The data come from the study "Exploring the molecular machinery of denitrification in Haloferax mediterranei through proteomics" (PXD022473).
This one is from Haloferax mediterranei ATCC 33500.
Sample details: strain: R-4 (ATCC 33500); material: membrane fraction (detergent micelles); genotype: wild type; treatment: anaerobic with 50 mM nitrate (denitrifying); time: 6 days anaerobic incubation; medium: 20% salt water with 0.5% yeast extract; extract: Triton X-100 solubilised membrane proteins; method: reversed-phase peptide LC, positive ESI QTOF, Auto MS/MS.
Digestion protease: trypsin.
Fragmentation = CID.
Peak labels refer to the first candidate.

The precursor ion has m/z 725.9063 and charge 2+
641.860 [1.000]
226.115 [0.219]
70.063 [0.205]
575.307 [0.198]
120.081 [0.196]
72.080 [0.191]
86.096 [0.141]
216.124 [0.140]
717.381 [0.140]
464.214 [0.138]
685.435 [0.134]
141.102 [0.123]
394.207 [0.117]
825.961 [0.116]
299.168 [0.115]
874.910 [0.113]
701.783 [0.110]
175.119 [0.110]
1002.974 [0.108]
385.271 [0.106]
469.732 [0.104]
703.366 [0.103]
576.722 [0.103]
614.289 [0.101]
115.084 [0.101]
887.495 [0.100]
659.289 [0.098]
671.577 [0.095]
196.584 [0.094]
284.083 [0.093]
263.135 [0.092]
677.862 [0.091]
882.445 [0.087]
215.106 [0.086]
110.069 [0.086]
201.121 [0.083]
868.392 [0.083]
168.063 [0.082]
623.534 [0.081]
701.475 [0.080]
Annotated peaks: 70.063 imm(P) | 72.080 imm(V) | 86.096 imm(L/I) | 141.102 a2 | 175.119 y1 | 201.121 internal TV | 299.168 internal QGL | 394.207 b4 | 575.307 y5 | 641.860 y13++ | 717.381 y7 | 887.495 y9
Leading candidate: PAPQGLGLAAAETVR
Conf.: moderate
Precursor neutral mass: 1449.798 Da